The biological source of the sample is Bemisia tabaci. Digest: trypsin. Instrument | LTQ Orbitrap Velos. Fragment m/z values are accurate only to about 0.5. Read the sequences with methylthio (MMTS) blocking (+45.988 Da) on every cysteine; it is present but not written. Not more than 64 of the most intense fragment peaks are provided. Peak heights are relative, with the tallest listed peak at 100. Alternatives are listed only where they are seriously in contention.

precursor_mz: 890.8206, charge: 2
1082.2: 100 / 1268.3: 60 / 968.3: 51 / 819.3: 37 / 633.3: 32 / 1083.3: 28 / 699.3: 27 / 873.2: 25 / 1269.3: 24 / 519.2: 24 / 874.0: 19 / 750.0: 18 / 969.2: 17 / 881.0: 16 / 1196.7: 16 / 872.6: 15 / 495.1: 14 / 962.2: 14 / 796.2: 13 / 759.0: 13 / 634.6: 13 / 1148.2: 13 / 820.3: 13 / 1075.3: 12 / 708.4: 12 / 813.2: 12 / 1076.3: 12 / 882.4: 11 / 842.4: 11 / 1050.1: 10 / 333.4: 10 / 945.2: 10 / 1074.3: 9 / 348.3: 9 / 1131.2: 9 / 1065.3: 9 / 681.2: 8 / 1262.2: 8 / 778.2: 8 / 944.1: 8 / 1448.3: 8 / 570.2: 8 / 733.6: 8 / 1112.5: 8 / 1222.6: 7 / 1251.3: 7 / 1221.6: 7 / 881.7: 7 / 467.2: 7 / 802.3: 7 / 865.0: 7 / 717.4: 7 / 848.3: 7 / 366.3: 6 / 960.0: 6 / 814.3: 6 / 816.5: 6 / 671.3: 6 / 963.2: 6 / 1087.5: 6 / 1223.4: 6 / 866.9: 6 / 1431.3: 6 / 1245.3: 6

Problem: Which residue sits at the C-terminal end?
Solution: R, that is, arginine.

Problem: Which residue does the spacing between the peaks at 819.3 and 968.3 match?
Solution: Gap of 149.0 observed, consistent with residue mass 149.0 for cysteine (C) with methylthio (MMTS) blocking.

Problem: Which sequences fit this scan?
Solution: CDTFWNCWNGEASR 0.99

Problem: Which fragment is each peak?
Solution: 366.3 [b3]; 495.1 [b4-H2O]; 519.2 [y5]; 633.3 [y6]; 634.6 [y10++]; 671.3 [a5]; 681.2 [b5-H2O]; 699.3 [b5]; 708.4 [y11++]; 750.0 [y12-H2O++]; 759.0 [y12++]; 796.2 [b6-NH3]; 802.3 [y7-NH3]; 813.2 [b6]; 814.3 [b6 iso1]; 816.5 [y13++]; 819.3 [y7]; 820.3 [y7 iso1]; 881.7 [p-H2O++]; 944.1 [b7-H2O]; 945.2 [b7-NH3]; 962.2 [b7]; 963.2 [b7 iso1]; 968.3 [y8]; 969.2 [y8 iso1]; 1065.3 [y9-NH3]; 1082.2 [y9]; 1083.3 [y9 iso1]; 1131.2 [b8-NH3]; 1148.2 [b8]; 1245.3 [b9-NH3]; 1251.3 [y10-NH3]; 1262.2 [b9]; 1268.3 [y10]; 1269.3 [y10 iso1]; 1431.3 [b11-NH3]; 1448.3 [b11]

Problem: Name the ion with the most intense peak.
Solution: m/z 1082.2 is due to y9, that is, the last 9 residues (NCWNGEASR), charge 1+.

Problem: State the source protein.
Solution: Chitin-binding type-2 domain-containing protein (BEMITA_LOCUS8947, A0A9P0AEP4), residues 111 to 124.

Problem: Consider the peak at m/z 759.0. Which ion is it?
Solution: The m/z 759.0 peak is y12++, meaning the last 12 residues (TFWNCWNGEASR), charge 2+.

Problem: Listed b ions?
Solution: b3, b5, b6, b7, b8, b9 and b11.